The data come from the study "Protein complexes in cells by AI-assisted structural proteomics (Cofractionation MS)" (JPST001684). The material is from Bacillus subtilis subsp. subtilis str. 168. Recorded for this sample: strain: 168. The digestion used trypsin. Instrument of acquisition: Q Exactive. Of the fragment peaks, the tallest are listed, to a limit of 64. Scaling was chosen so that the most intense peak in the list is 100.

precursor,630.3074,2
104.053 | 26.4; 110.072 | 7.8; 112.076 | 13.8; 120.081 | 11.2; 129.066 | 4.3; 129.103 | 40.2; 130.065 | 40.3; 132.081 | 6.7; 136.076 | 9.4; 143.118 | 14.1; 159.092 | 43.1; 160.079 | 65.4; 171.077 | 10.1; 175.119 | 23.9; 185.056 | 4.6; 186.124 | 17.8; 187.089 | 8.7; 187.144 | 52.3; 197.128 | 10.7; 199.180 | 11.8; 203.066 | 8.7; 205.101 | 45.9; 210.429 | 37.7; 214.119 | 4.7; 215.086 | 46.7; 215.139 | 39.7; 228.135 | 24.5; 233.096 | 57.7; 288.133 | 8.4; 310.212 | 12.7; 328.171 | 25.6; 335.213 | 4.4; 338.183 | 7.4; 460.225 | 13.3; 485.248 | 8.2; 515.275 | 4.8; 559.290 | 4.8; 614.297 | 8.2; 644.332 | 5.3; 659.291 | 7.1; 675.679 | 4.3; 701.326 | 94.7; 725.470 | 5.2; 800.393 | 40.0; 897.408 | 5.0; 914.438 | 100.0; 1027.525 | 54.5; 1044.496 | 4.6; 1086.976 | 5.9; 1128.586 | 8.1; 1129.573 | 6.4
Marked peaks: 175.119 [y1], 338.183 [y2], 485.248 [y3], 614.297 [y4], 701.326 [y5], 800.393 [y6], 914.438 [y7], 1027.525 [y8], 1128.586 [y9], 233.096 [b2], 460.225 [b4], 559.290 [b5], 897.408 [y7-17], 215.086 [b2-18], 328.171 [b3-18], 205.101 [a2], 186.124 [internal NV-28], 187.144 [internal TI-28], 197.128 [internal TI-18], 214.119 [internal NV], 215.139 [internal TI], 228.135 [internal IN], 104.053 [imm. M], 120.081 [imm. F], 136.076 [imm. Y]
Best match: MTINVSEFYR, almost certain, 99%
Chemical formula: C56H86N14O17S | Calculated monoisotopic mass: 1258.6016 Da | Matched intensity: 66% | Cleavages seen: 9 of 9 | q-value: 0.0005 | Source protein: Chemotaxis protein methyltransferase (cheR, P31105) | Residues: 64-73 | Organism: Bacillus subtilis